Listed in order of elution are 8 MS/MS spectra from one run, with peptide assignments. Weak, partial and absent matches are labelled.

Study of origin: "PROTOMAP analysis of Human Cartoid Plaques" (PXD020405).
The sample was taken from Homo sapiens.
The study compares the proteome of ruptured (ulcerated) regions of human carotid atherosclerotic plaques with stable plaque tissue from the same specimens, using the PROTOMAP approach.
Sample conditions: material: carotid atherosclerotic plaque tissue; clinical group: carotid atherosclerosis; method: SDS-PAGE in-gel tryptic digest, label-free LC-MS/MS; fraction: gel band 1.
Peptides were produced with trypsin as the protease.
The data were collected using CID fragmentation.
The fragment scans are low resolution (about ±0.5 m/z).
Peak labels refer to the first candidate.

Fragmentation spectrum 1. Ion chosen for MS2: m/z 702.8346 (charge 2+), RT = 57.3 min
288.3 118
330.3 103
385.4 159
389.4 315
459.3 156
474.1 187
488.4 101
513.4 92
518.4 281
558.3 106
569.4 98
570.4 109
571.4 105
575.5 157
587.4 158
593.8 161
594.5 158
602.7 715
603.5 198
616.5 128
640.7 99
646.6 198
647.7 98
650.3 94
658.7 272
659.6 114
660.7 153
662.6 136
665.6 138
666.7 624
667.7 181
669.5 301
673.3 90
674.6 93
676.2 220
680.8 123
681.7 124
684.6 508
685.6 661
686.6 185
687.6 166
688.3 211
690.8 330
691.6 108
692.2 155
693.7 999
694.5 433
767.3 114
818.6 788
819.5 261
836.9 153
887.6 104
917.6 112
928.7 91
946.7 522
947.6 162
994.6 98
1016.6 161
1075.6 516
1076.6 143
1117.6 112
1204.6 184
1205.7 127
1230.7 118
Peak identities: y2 +LR (288.3) | y3 +T (389.4) | y4 +E (518.4) | y5 +Q (646.6) | y6 +D[+57.0215] (818.6) | y7 +Q (946.7) | y7^2 (474.1) | y8 +E (1075.6) | y9 +E (1204.6) | y9^2 (602.7) | b3 +SLE (330.3) | b4 +E (459.3) | b5 +Q (587.4) | b7 +D[+57.0215]Q (887.6) | b8 +E (1016.6) | b9 +T (1117.6) | b10 +L (1230.7) | b5-H2O (569.4) | b5-NH3 (570.4) | prec-H2O^2 (693.7) | y5 isotope (647.7) | y6 isotope (819.5) | y7 isotope (947.6) | y8 isotope (1076.6) | y9 isotope (1205.7)
What it could be:
1. SLEEQD[+57.0215]QETLR, probability 65%
2. SLEEQDQE[+57.0215]TLR, probability 10%
Measured neutral mass: 1403.655 Da

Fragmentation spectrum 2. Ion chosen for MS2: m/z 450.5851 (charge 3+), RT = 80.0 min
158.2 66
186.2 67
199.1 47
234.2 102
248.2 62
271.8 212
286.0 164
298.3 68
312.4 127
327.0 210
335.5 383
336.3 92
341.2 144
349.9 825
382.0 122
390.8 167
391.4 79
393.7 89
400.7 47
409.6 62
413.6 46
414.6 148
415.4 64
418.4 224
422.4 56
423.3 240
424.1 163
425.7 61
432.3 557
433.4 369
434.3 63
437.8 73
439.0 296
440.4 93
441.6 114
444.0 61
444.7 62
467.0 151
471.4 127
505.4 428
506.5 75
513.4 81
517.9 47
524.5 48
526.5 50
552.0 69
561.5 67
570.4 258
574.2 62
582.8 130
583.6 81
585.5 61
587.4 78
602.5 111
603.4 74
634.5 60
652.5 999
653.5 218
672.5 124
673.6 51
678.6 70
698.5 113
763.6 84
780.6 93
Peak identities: y2 +TK (248.2) | y4 +GL (418.4) | y5 +S (505.4) | y6 +F (652.5) | y6^2 (327.0) | y7 +Q (780.6) | y7^2 (390.8) | y8^2 +V (440.4) | y9^2 +D[+57.0215] (526.5) | y10^2 +L (582.8) | b2 +GK (186.2) | b4 +LD[+57.0215] (471.4) | b5 +V (570.4) | b5^2 (286.0) | b6 +Q (698.5) | b6^2 (349.9) | b7^2 +F (423.3) | b8^2 +S (467.0) | b10^2 +GL (552.0) | b11^2 +T (602.5) | a2 (158.2) | y5 isotope (506.5) | y6 isotope (653.5)
What it could be:
1. GKLD[+57.0215]VQFSGLTK, probability 85%
Mods: carbamidomethylation on D4
Elemental formula: C60H100N16O19
Calculated monoisotopic mass: 1348.7351 Da
Mass error: -1.2 ppm
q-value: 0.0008
Measured neutral mass: 1348.733 Da

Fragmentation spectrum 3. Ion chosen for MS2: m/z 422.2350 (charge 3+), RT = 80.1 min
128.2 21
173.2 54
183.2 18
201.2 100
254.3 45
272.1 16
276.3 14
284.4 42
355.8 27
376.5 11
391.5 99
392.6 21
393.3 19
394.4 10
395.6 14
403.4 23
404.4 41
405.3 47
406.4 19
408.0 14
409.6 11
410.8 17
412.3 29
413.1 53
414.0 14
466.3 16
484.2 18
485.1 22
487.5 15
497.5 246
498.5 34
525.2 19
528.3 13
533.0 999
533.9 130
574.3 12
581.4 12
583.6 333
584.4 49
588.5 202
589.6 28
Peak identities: y6^2 (391.5) | y8^2 +PD (497.5) | y9^2 +A (533.0) | y10^2 +T (583.6) | b2 +VT (201.2) | b3-H2O (254.3) | a2 (173.2)
What it could be:
1. VTAPDVDLH[+57.0215]LK, probability 55%
2. VTAPDVD[+57.0215]LHLK, probability 15%
Measured neutral mass: 1263.683 Da

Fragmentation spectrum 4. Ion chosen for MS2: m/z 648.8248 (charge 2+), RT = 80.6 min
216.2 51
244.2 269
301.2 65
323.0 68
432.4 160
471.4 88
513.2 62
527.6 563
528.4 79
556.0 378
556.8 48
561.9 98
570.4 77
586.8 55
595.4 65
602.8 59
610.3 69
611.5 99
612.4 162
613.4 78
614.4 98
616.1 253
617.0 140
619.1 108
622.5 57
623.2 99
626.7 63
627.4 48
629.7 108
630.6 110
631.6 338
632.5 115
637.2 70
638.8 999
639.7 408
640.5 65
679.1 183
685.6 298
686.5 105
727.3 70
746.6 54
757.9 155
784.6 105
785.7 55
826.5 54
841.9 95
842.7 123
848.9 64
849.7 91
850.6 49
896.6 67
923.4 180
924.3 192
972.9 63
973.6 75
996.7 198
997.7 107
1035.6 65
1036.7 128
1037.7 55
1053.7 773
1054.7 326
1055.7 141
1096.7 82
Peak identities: y4 (471.4) | y5 +V (570.4) | y6 +D (685.6) | y7 +V (784.6) | y9 +PD[+57.0215] (1053.7) | y9^2 (527.6) | y10^2 +G (556.0) | b5 (513.2) | b6 +V (612.4) | b7 +D (727.3) | b8 +V (826.5) | y11-H2O^2 (611.5) | b6-NH3 (595.4) | b9-NH3 (923.4) | a3 (216.2) | b3 or y2 (244.2) | y9-NH3 or b10-NH3 (1036.7) | b6 isotope (613.4) | y6 isotope (686.5) | y7 isotope (785.7) | y9 isotope (1054.7)
What it could be:
1. GEGPD[+57.0215]VDVNLPK, probability 20%
2. GE[+57.0215]GPDVDVNLPK, probability 20%
3. [+57.0215]-GEGPDVDVNLPK, probability 5%
Measured neutral mass: 1295.635 Da

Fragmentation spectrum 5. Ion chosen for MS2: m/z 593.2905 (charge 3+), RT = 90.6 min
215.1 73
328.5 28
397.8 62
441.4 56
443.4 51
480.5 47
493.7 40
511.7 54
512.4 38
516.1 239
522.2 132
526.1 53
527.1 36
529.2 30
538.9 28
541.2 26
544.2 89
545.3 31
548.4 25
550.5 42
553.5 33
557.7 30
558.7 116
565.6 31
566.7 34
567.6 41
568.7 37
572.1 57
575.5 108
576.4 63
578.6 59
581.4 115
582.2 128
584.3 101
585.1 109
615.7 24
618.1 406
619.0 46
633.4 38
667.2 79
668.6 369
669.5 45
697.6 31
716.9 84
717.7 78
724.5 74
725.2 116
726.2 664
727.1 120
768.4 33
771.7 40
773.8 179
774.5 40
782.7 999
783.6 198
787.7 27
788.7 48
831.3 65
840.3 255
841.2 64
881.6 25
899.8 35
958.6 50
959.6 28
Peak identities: y11^2 (618.1) | y12^2 +T (668.6) | y13^2 +D (726.2) | y14^2 +I (782.7) | y14^3 (522.2) | y15^2 +D (840.3) | b2 +VD (215.1) | b5 +IDT (544.2) | y13-H2O^2 (716.9) | y14-H2O^3 or a5 (516.1) | y14-H2O^2 or y14-NH3^2 (773.8) | b5 isotope (545.3)
What it could be:
1. VDIDTPDIDIH[+57.0215]GPEGK, probability 35%
2. VDIDTPDIDIHGPE[+57.0215]GK, probability 25%
3. VDIDTPDID[+57.0215]IHGPEGK, probability 10%
Measured neutral mass: 1776.850 Da

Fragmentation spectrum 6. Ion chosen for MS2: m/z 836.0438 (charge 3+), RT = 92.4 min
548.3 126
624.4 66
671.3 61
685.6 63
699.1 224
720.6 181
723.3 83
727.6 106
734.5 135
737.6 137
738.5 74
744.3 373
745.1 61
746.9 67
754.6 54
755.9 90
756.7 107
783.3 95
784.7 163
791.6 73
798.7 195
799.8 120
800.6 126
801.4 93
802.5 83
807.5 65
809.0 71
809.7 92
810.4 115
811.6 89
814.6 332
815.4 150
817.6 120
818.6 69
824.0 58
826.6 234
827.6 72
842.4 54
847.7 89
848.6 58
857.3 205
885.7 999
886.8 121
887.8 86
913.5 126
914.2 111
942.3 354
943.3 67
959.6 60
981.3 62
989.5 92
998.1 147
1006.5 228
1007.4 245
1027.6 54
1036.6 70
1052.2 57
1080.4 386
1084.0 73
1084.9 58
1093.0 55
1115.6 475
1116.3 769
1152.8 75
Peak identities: y4 (548.3) | y6 +GE (734.5) | y7 +L (847.7) | y12^2 (699.1) | y13^2 +N (755.9) | y15^2 +SD[+57.0215] (885.7) | y16^2 +I (942.3) | y17^2 +E (1006.5) | y18^2 +M[+15.9949] (1080.4) | y19^2 +A (1115.6) | y19^3 (744.3) | y20^3 +Y (798.7) | b5 (624.4) | b6 +I (737.6) | b19^2 (1093.0) | y8-NH3 (959.6) | b6 isotope (738.5) | y7 isotope (848.6)
What it could be:
1. IYAM[+15.9949]EISD[+57.0215]NPGEHELGEPEFR, probability 25%
2. IYAM[+15.9949]EISDNPGEH[+57.0215]ELGEPEFR, probability 15%
3. IYAM[+15.9949]EISDNPGE[+57.0215]HELGEPEFR, probability 15%
4. IYAM[+15.9949]EISDNPGEHE[+57.0215]LGEPEFR, probability 10%
Measured neutral mass: 2505.110 Da

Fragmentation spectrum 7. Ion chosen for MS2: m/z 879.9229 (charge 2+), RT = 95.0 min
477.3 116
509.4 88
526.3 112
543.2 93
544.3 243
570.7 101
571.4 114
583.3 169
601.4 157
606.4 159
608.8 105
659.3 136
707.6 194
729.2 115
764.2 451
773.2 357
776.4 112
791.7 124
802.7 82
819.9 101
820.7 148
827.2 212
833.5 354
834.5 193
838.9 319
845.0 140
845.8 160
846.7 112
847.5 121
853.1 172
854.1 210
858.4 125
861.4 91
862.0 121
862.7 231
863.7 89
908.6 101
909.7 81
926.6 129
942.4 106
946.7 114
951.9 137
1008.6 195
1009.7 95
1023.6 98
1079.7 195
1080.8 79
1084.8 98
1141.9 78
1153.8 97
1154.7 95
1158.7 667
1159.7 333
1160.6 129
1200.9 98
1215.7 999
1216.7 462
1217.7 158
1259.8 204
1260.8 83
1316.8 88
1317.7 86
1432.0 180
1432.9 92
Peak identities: y5 (477.3) | y6 +E (606.4) | y8 +NI (833.5) | y9 +I (946.7) | y11 +PD[+57.0215] (1215.7) | y12 +T (1316.8) | y14^2 +ID (773.2) | b5 (544.3) | b8 +PD[+57.0215]I (926.6) | b10 +NI (1153.8) | b5-H2O (526.3) | b8-H2O (908.6) | b9-NH3 (1023.6) | y8 isotope (834.5) | y11 isotope (1216.7) | y12 isotope (1317.7)
What it could be:
1. VDIDTPD[+57.0215]INIEGSEGK, probability 45%
2. VDID[+57.0215]TPDINIEGSEGK, probability 20%
Measured neutral mass: 1757.831 Da

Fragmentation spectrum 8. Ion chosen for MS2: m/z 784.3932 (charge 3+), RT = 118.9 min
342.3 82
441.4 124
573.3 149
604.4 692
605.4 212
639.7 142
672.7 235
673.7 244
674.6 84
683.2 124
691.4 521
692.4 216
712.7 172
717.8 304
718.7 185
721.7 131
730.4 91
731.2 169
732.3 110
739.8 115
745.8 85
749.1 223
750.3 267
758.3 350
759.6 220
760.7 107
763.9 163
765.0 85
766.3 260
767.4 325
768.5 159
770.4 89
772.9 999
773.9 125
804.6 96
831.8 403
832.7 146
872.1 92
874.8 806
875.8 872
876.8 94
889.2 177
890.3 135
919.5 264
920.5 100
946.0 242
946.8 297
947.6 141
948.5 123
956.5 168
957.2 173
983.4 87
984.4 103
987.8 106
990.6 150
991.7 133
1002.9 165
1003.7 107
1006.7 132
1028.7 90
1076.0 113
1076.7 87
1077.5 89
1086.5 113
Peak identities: y6 (672.7) | y7 +S (759.6) | y8 +D (874.8) | y9 +L (987.8) | y16^2 (889.2) | y18^2 +LN (1002.9) | b11^2 (639.7) | b12^2 +S (683.2) | b13^2 +L (739.8) | b15-H2O^2 (831.8) | y7 isotope (760.7)
What it could be:
1. EAFLNTEDKGD[+57.0215]SLDSVEALIK, probability 50%
2. EAFLNTED[+57.0215]KGDSLDSVEALIK, probability 10%
3. EAFLNTEDK[+57.0215]GDSLDSVEALIK, probability 5%
Measured neutral mass: 2350.158 Da